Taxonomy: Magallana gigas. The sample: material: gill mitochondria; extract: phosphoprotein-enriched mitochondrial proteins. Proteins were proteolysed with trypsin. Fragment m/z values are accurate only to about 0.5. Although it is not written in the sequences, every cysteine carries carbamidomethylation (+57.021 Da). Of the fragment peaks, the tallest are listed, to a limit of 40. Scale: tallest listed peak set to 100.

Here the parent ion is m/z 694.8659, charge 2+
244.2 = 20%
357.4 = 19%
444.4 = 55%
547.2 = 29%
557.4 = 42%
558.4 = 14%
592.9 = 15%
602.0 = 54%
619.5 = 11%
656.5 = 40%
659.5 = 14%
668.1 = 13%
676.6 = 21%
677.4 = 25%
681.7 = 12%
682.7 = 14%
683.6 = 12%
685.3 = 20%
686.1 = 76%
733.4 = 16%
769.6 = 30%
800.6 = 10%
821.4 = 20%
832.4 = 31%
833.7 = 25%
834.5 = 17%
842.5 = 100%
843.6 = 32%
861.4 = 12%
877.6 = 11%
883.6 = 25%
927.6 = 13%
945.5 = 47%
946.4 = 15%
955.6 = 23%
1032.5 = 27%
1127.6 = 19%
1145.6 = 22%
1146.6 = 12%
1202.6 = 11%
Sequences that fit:
1. GESCIWVISLPK	99%
Formula: C63H101N15O18S; Protein match: CUB domain-containing protein (A0A8W8LD51); Location: 342-353; Precursor neutral mass: 1387.717 Da
Explained peaks: {"244.2": "y2", "357.4": "y3", "444.4": "y4", "547.2": "b5", "557.4": "y5", "558.4": "y5 isotope", "592.9": "y10-H2O++", "602.0": "y10++", "656.5": "y6", "686.1": "precursor-H2O++", "733.4": "b6", "832.4": "b7", "842.5": "y7", "843.6": "y7 isotope", "945.5": "b8", "946.4": "b8 isotope", "955.6": "y8", "1032.5": "b9", "1127.6": "b10-H2O", "1145.6": "b10", "1146.6": "b10 isotope", "1202.6": "y10"}